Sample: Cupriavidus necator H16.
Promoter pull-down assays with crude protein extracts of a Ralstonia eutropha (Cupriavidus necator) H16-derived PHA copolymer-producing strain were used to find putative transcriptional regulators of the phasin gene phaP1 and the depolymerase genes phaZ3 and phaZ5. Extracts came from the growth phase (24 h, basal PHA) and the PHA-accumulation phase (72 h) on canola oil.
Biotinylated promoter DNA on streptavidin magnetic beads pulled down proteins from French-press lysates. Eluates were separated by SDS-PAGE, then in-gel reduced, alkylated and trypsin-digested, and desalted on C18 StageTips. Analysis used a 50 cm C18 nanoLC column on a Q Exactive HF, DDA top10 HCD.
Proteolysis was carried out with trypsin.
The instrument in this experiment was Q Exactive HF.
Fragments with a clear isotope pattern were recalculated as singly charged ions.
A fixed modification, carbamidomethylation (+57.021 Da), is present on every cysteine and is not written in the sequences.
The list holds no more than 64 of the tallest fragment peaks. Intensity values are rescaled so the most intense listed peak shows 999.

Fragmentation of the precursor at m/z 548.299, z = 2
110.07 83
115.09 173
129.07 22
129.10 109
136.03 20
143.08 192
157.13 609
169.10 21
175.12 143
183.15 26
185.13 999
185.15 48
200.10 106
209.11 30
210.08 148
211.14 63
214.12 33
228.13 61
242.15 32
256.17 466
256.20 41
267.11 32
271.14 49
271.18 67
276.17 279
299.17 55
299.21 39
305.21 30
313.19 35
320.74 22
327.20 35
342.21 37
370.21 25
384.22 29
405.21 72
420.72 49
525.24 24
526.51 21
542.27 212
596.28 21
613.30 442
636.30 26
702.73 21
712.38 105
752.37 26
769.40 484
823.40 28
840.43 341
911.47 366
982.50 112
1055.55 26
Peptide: LAAAGVAHETR, probability 0.99
Mods: none
Molecular formula: C46H78N16O15
Monoisotopic mass: 1094.5833 Da
Observed mass: 1094.583 Da
Assigned peaks: 110.07 imm. H | 115.09 AA-CO internal | 129.07 AG internal | 143.08 AA internal | 157.13 a2 | 175.12 y1 | 185.13 b2 | 200.10 AAG internal | 209.11 AH internal | 214.12 AAA internal | 228.13 AGV internal | 256.17 b3 | 267.11 HE internal | 271.14 AAAG internal | 276.17 y2 | 299.17 AAGV internal | 299.21 a4 | 327.20 b4 | 384.22 b5 | 405.21 y3 | 420.72 y8^2 | 525.24 y4-NH3 | 542.27 y4 | 596.28 y5-NH3 | 613.30 y5 | 712.38 y6 | 752.37 y7-NH3 | 769.40 y7 | 840.43 y8 | 911.47 y9 | 982.50 y10